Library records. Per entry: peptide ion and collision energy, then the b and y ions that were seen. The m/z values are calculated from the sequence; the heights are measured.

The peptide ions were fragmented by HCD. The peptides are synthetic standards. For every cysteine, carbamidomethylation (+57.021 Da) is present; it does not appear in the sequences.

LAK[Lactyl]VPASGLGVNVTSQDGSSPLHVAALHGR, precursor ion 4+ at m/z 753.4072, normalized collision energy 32
#1 175.119;0.171 <y1>
#2 185.128;0.122 <b2>
#3 232.140;0.127 <y2>
#4 277.164;0.044 <y5++>
#5 312.682;0.021 <y6++>
#6 369.199;0.229 <y3>
#7 385.245;1.000 <b3>
#8 398.732;0.012 <b8++>
#9 430.746;0.075 <y8++>
#10 455.274;0.057 <b9++>
#11 482.283;0.104 <y4>
#12 483.785;0.251 <b10++>
#13 484.313;0.599 <b4>
#14 535.815;0.020 <y10++>
#15 553.320;0.049 <y5>
#16 578.296;0.249 <y17+++>
#17 579.331;0.033 <y11++>
#18 581.366;0.024 <b5>
#19 622.847;0.028 <y12++>
#20 624.358;0.431 <y6>
#21 639.874;0.062 <b13++>
#22 651.357;0.290 <y13++>
#23 652.403;0.076 <b6>
#24 708.871;0.351 <y14++>
#25 723.426;0.236 <y7>
#26 772.900;0.105 <y15++>
#27 796.456;0.299 <b8>
#28 816.416;0.646 <y16++>
#29 843.105;0.114 <y26+++>
#30 860.485;0.362 <y8>
#31 866.940;0.891 <y17++>
#32 909.540;0.091 <b9>
#33 916.474;0.275 <y18++>
#34 966.512;0.015 <y29+++>
#35 966.562;0.232 <b10>
#36 973.496;0.223 <y19++>
#37 1051.541;0.141 <y21++>
#38 1065.630;0.027 <b11>
#39 1070.622;0.143 <y10>
#40 1108.083;0.025 <y22++>
#41 1144.598;0.016 <b23++>
#42 1157.654;0.063 <y11>
#43 1179.673;0.048 <b12>
#44 1180.109;0.018 <y24++>
#45 1244.686;0.017 <y12>
#46 1301.707;0.032 <y13>
#47 1321.711;0.116 <b27++>
#48 1416.734;0.010 <y14>
#49 1732.873;0.018 <y17>

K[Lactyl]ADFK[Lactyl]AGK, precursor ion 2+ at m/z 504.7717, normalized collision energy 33
#1 147.113;0.464 <y1>
#2 204.134;0.320 <y2>
#3 272.160;0.239 <b2>
#4 275.171;0.579 <y3>
#5 367.690;0.020 <b5++>
#6 387.187;0.288 <b3>
#7 403.208;0.020 <b6++>
#8 404.714;0.018 <y7++>
#9 475.287;0.239 <y4>
#10 534.256;0.234 <b4>
#11 622.356;0.321 <y5>
#12 734.372;0.046 <b5>
#13 737.383;1.000 <y6>
#14 808.420;0.849 <y7>

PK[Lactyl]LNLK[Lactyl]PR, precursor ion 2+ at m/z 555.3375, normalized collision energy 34
#1 175.119;0.103 <y1>
#2 272.172;0.185 <y2>
#3 298.176;0.476 <b2>
#4 411.260;0.099 <b3>
#5 472.288;0.129 <y3>
#6 506.811;0.022 <y7++>
#7 525.303;0.054 <b4>
#8 585.372;0.118 <y4>
#9 638.387;0.032 <b5>
#10 699.415;0.452 <y5>
#11 812.499;1.000 <y6>
#12 1012.615;0.438 <y7>

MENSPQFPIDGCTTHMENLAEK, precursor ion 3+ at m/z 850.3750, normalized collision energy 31
#1 147.113;0.914 <y1>
#2 261.090;0.581 <b2>
#3 276.155;0.085 <y2>
#4 347.193;0.149 <y3>
#5 375.133;0.169 <b3>
#6 462.165;0.206 <b4>
#7 486.234;0.045 <y8++>
#8 536.758;0.019 <y9++>
#9 559.218;0.040 <b5>
#10 574.320;0.109 <y5>
#11 667.297;0.037 <y11++>
#12 687.277;0.019 <b6>
#13 695.808;0.240 <y12++>
#14 703.362;0.156 <y6>
#15 753.322;0.096 <y13++>
#16 809.864;0.085 <y14++>
#17 834.345;0.038 <b7>
#18 858.390;1.000 <y15++>
#19 931.924;0.271 <y16++>
#20 1044.480;0.489 <y18++>
#21 1044.482;0.489 <b9>
#22 1072.509;0.111 <y9>
#23 1087.996;0.036 <y19++>
#24 1173.557;0.061 <y10>
#25 1333.588;0.062 <y11>
#26 1390.609;0.116 <y12>
#27 1505.636;0.038 <y13>
#28 1715.773;0.090 <y15>

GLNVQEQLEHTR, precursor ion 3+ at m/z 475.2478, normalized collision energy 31
#1 171.113;0.508 <b2>
#2 175.119;1.000 <y1>
#3 207.116;0.106 <y3++>
#4 271.638;0.026 <y4++>
#5 276.167;0.338 <y2>
#6 285.156;0.271 <b3>
#7 328.180;0.055 <y5++>
#8 392.209;0.134 <y6++>
#9 413.226;0.259 <y3>
#10 456.730;0.091 <y7++>
#11 520.760;0.164 <y8++>
#12 542.268;0.299 <y4>
#13 570.294;0.075 <y9++>
#14 625.312;0.009 <b11++>
#15 627.315;0.356 <y10++>
#16 641.325;0.006 <b6>
#17 655.352;0.481 <y5>
#18 769.384;0.008 <b7>
#19 783.411;0.173 <y6>
#20 912.453;0.298 <y7>
#21 1040.512;0.204 <y8>

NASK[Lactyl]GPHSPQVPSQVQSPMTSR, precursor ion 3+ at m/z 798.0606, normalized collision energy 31
#1 175.119;0.381 <y1>
#2 186.087;0.473 <b2>
#3 273.119;0.136 <b3>
#4 363.199;0.090 <y3>
#5 426.204;0.068 <b8++>
#6 474.730;0.026 <b9++>
#7 517.258;0.007 <y9++>
#8 530.257;0.080 <b5>
#9 538.760;0.353 <b10++>
#10 560.774;0.034 <y10++>
#11 588.294;0.136 <b11++>
#12 591.292;0.617 <y5>
#13 609.301;0.589 <y11++>
#14 627.310;0.052 <b6>
#15 636.820;0.144 <b12++>
#16 658.835;0.033 <y12++>
#17 678.324;0.729 <y6>
#18 680.336;0.150 <b13++>
#19 744.365;0.020 <b14++>
#20 771.391;0.119 <y14++>
#21 806.383;0.759 <y7>
#22 851.401;0.217 <b8>
#23 883.436;0.079 <y16++>
#24 905.451;0.390 <y8>
#25 931.963;0.014 <y17++>
#26 960.473;0.076 <y18++>
#27 1015.492;0.021 <b19++>
#28 1033.510;0.172 <y9>
#29 1060.531;0.082 <y19++>
#30 1076.512;0.275 <b10>
#31 1104.047;0.071 <y20++>
#32 1109.531;0.052 <b21++>
#33 1120.542;0.092 <y10>
#34 1175.580;0.840 <b11>
#35 1217.594;1.000 <y11>
#36 1316.663;0.014 <y12>
#37 1359.665;0.019 <b13>
#38 1444.721;0.019 <y13>
#39 1541.774;0.061 <y14>

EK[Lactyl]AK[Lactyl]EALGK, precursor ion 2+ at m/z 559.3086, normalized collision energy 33
#1 147.113;0.363 <y1>
#2 204.134;0.489 <y2>
#3 317.218;0.273 <y3>
#4 330.166;0.253 <b2>
#5 359.211;0.024 <y6++>
#6 388.255;0.273 <y4>
#7 394.729;0.030 <y7++>
#8 401.203;0.286 <b3>
#9 494.787;0.071 <y8++>
#10 517.298;0.384 <y5>
#11 717.414;0.430 <y6>
#12 730.362;0.018 <b5>
#13 788.451;1.000 <y7>
#14 801.399;0.025 <b6>
#15 914.483;0.031 <b7>

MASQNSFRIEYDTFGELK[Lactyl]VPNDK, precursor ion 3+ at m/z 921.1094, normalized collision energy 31
#1 147.113;0.034 <y1>
#2 237.121;0.001 <y4++>
#3 262.140;0.078 <y2>
#4 376.183;0.049 <y3>
#5 386.714;0.003 <y6++>
#6 418.175;0.002 <b4>
#7 443.256;0.010 <y7++>
#8 473.235;1.000 <y4>
#9 536.288;0.001 <y9++>
#10 572.304;0.195 <y5>
#11 609.822;0.001 <y10++>
#12 664.309;0.010 <b11++>
#13 772.420;0.067 <y6>
#14 874.391;0.001 <b15++>
#15 885.504;0.070 <y7>
#16 920.454;0.038 <y15++>
#17 995.454;0.001 <b17++>
#18 1014.547;0.034 <y8>
#19 1071.568;0.178 <y9>
#20 1145.046;0.002 <b19++>
#21 1218.636;0.085 <y10>
#22 1250.594;0.009 <b21++>
#23 1308.108;0.004 <b22++>
#24 1319.684;0.046 <y11>
#25 1434.711;0.027 <y12>
#26 1597.774;0.022 <y13>

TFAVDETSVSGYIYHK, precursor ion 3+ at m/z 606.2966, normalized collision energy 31
#1 147.113;0.287 <y1>
#2 249.123;0.875 <b2>
#3 284.172;0.325 <y2>
#4 320.160;0.376 <b3>
#5 419.229;0.079 <b4>
#6 434.222;0.084 <y7++>
#7 447.235;0.374 <y3>
#8 483.756;0.063 <y8++>
#9 527.272;0.028 <y9++>
#10 560.319;0.222 <y4>
#11 577.796;0.097 <y10++>
#12 663.298;0.185 <b6>
#13 699.830;0.168 <y12++>
#14 780.404;0.470 <y6>
#15 784.883;0.096 <y14++>
#16 851.378;0.066 <b8>
#17 867.436;1.000 <y7>
#18 950.447;0.032 <b9>
#19 966.504;0.275 <y8>
#20 1037.479;0.010 <b10>
#21 1053.536;0.498 <y9>
#22 1094.500;0.012 <b11>
#23 1154.584;0.266 <y10>
#24 1283.627;0.015 <y11>
#25 1398.654;0.200 <y12>